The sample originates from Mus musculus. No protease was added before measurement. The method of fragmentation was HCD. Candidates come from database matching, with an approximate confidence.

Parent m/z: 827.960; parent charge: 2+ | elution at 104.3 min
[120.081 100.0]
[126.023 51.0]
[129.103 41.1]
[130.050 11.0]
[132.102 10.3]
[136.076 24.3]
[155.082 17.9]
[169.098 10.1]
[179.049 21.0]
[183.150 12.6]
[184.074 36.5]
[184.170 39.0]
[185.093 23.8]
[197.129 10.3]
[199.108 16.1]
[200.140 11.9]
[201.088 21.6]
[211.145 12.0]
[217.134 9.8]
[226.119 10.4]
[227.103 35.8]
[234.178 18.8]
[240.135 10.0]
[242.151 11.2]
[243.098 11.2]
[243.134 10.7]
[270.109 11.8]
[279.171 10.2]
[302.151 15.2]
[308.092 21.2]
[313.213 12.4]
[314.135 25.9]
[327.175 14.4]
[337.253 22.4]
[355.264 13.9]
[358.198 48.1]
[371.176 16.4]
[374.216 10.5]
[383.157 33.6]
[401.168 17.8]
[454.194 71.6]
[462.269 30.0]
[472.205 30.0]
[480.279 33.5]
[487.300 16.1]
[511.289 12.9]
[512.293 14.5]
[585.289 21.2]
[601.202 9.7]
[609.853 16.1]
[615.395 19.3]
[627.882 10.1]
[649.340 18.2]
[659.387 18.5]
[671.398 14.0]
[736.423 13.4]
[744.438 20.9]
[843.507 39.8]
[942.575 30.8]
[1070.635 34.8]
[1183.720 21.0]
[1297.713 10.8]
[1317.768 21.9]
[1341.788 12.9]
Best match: [Acetyl]-AAESALQVVEKLQAR
Conf.: 0.99
Could also be: nothing close
Modified residues: acetylation on the N-terminus
Explained intensity: 32%
Cleavages seen: 11 of 14
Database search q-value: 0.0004
Measured neutral mass: 1653.905 Da
Annotated peaks:
[120.081 100.0] ?
[126.023 51.0] ?
[129.103 41.1] ?
[130.050 11.0] ?
[132.102 10.3] ?
[136.076 24.3] ?
[155.082 17.9] ?
[169.098 10.1] ?
[179.049 21.0] ?
[183.150 12.6] ?
[184.074 36.5] ?
[184.170 39.0] ?
[185.093 23.8] b2
[197.129 10.3] ?
[199.108 16.1] ?
[200.140 11.9] ?
[201.088 21.6] ?
[211.145 12.0] ?
[217.134 9.8] ?
[226.119 10.4] ?
[227.103 35.8] ?
[234.178 18.8] ?
[240.135 10.0] ?
[242.151 11.2] ?
[243.098 11.2] ?
[243.134 10.7] ?
[270.109 11.8] ?
[279.171 10.2] ?
[302.151 15.2] ?
[308.092 21.2] ?
[313.213 12.4] ?
[314.135 25.9] b3
[327.175 14.4] ?
[337.253 22.4] ?
[355.264 13.9] ?
[358.198 48.1] ?
[371.176 16.4] ?
[374.216 10.5] y3
[383.157 33.6] b4-H2O
[401.168 17.8] b4
[454.194 71.6] b5-H2O
[462.269 30.0] ?
[472.205 30.0] b5
[480.279 33.5] ?
[487.300 16.1] y4
[511.289 12.9] ?
[512.293 14.5] ?
[585.289 21.2] b6
[601.202 9.7] ?
[609.853 16.1] ?
[615.395 19.3] y5
[627.882 10.1] y11(2+)
[649.340 18.2] ?
[659.387 18.5] ?
[671.398 14.0] y12(2+)
[736.423 13.4] ?
[744.438 20.9] y6
[843.507 39.8] y7
[942.575 30.8] y8
[1070.635 34.8] y9
[1183.720 21.0] y10
[1297.713 10.8] ?
[1317.768 21.9] ?
[1341.788 12.9] y12